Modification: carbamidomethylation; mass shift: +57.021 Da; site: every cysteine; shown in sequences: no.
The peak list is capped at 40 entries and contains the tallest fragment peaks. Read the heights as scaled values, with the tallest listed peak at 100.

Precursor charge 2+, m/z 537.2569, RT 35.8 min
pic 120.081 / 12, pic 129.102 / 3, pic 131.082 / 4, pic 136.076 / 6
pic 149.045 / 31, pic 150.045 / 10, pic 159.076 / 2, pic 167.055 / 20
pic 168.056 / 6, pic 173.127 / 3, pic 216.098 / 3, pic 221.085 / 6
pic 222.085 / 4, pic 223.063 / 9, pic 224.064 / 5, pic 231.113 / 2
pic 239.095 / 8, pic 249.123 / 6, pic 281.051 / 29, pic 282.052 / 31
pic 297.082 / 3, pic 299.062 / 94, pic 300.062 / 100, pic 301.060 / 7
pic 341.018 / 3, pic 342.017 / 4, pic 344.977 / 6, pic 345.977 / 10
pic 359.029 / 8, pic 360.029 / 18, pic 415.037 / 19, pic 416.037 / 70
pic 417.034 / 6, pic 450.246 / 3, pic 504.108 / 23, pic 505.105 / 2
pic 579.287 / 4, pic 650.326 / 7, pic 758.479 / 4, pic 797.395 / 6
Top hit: EFFAEFQR, probability 0.90
Modifications: none; Mass error: +1.4 ppm; Intensity explained: 6%; Bond coverage: 4 of 7; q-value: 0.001
Peak assignments: {"imm. F": 120.081, "a2": 249.123, "y3": 450.246, "y4": 579.287, "y5": 650.326, "y6": 797.395}

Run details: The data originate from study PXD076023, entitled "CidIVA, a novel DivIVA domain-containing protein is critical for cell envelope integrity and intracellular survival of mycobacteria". The sample: organism: Mycobacterium smegmatis; material: cell lysate immunoprecipitate; treatment: anti-FLAG pull-down; time: 12 h growth. The protease here was trypsin. How were the spectra acquired? On orbitrap, using HCD.